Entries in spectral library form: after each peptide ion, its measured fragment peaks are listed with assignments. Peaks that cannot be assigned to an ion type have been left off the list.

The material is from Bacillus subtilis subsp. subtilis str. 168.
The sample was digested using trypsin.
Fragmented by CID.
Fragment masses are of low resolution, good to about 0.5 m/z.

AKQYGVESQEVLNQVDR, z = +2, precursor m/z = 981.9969
517.34 18 y(4)
631.44 61 y(5)
647.41 29 b(6)
744.51 74 y(6)
745.52 28 y(6) M+1
758.53 16 b(7)-H2O
776.43 26 b(7)
843.57 45 y(7)
844.56 20 y(7) M+1
873.79 43 y(15)-H2O²⁺
882.86 28 y(15)²⁺
972.66 33 y(8)
1100.78 24 y(9)
1187.74 100 y(10)
1188.70 61 y(10) M+1
1219.83 40 b(11)
1220.82 18 b(11) M+1
1299.79 16 y(11)-NH3
1316.71 94 y(11)
1317.78 56 y(11) M+1
1332.88 25 b(12)
1333.86 19 b(12) M+1
1415.80 16 y(12)
1446.98 14 b(13)
1472.91 60 y(13)
1473.87 46 y(13) M+1
1636.02 45 y(14)
1637.03 32 y(14) M+1
1789.07 23 b(16)
1790.07 20 b(16) M+1
Certainty: 0.99

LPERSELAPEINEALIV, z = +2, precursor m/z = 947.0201
712.53 11 b(6)
739.98 7 b(13)²⁺
775.60 34 b(14)²⁺
825.48 17 b(7)
826.66 4 b(7) M+1
832.23 100 b(15)²⁺
888.54 58 b(16)²⁺
896.59 48 b(8)
897.62 22 b(8) M+1
997.64 21 y(9)
998.65 11 y(9) M+1
1068.65 7 y(10)
1069.76 5 y(10) M+1
1122.67 10 b(10)
1123.74 4 b(10) M+1
1235.86 8 b(11)
Certainty: 0.99

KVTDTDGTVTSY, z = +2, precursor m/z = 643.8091
269.08 31 y(2)
370.12 32 y(3)
469.38 8 y(4)
553.38 14 b(11)²⁺
634.97 31 precursor-H2O²⁺
742.46 11 y(7)
818.35 27 b(8)
843.40 8 y(8)
899.48 12 b(9)-H2O
900.62 7 b(9)-H2O M+1
917.45 100 b(9)
918.48 35 b(9) M+1
958.49 8 y(9)
1018.55 57 b(10)
1019.55 24 b(10) M+1
1105.57 36 b(11)
1106.71 9 b(11) M+1
Certainty: 0.99